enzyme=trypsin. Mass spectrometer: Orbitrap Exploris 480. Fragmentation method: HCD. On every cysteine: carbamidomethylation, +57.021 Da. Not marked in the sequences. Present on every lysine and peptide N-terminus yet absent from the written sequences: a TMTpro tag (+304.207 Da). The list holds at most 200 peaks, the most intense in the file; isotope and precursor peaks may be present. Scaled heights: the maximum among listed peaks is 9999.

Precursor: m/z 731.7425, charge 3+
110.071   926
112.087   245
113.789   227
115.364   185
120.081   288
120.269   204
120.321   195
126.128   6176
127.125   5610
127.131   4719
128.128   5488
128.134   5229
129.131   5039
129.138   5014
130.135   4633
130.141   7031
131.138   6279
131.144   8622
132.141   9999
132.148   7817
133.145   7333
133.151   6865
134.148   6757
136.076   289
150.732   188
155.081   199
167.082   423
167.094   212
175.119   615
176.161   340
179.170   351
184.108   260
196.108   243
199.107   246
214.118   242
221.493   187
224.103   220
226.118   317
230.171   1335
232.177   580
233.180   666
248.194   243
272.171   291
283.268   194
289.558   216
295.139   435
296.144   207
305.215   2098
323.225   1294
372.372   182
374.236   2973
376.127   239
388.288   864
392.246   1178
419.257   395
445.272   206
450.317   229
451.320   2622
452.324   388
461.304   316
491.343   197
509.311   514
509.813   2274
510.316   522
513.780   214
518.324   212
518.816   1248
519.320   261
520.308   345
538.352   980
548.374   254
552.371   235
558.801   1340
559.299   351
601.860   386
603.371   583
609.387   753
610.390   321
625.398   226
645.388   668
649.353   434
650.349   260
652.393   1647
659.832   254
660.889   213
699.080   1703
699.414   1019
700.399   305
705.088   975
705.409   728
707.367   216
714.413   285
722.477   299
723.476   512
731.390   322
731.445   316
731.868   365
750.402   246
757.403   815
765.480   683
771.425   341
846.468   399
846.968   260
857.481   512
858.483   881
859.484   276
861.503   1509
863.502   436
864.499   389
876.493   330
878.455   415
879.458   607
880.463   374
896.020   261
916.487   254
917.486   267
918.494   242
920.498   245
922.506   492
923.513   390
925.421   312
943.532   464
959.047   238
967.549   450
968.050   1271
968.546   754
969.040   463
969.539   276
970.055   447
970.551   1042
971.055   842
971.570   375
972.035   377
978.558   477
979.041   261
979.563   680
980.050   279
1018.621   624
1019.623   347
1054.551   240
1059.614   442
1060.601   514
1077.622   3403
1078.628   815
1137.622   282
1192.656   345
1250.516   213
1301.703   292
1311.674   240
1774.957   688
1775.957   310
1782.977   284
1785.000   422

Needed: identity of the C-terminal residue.
The residue is lysine (K).

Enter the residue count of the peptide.
Residue count: 11.

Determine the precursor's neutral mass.
2192.206 Da, which is the difference m/z − 1.00728 multiplied by 3.

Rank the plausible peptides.
S[Phospho]PKDPSQLNSK (very high)

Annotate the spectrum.
- reporter ion, 132.141
- reporter ion, 131.144
- reporter ion, 132.148
- reporter ion, 133.145
- reporter ion, 130.141
- reporter ion, 133.151
- reporter ion, 134.148
- reporter ion, 131.138
- reporter ion, 126.128
- reporter ion, 127.125
- reporter ion, 128.128
- reporter ion, 128.134
- reporter ion, 129.131
- reporter ion, 129.138
- reporter ion, 127.131
- reporter ion, 130.135
- y7, 1077.622
- y4-H2O²⁺, 374.236
- y1, 451.320
- b4-H3PO4²⁺, 509.813
- cleaved tag, 305.215
- precursor-H3PO4³⁺, 699.080
- y3, 652.393
- y10²⁺, 861.503
- b4²⁺, 558.801
- precursor-H3PO4³⁺ isotope, 699.414
- y2, 538.352
- y7 isotope, 1078.628
- y4, 765.480
- int PKD, 645.388
- b4-H3PO4, 1018.621
- b4-H3PO4²⁺ isotope, 510.316
- y7-NH3, 1060.601
- y7-H2O, 1059.614
- y1 isotope, 452.324
- b6-H3PO4²⁺, 601.860
- b4²⁺ isotope, 559.299
- b4-H3PO4 isotope, 1019.623
- y8, 1192.656

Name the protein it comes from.
THUMP domain-containing protein 1 (THUMPD1, Q9NXG2), residues 270 to 280.

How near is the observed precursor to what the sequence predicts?
We calculate m/z 731.7414, so the error is +1.5 ppm.